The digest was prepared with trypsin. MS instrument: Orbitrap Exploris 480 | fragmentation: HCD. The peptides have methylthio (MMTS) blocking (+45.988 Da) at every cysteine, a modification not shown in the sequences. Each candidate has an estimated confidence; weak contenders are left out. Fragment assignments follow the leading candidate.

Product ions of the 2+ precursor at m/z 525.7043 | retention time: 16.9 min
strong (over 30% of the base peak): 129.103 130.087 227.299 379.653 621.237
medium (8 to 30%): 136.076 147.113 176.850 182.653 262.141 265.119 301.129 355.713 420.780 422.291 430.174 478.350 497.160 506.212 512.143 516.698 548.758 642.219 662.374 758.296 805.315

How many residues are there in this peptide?
8 residues in total.

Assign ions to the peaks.
129.103 y1-H2O
130.087 y1-NH3
136.076 Y immonium
147.113 y1
262.141 y2
265.119 a2
301.129 internal YH
379.653 y6 2+
430.174 b3
506.212 y4
516.698 p-H2O 2+
621.237 y5
642.219 b5-H2O
758.296 y6

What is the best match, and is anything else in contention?
1) EYHDDEDK	very high, 99%

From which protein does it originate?
Uncharacterized protein (AXX17_At3g31880, A0A178VBF3), residues 267 to 274; the same sequence is also encoded elsewhere (other genes: 3).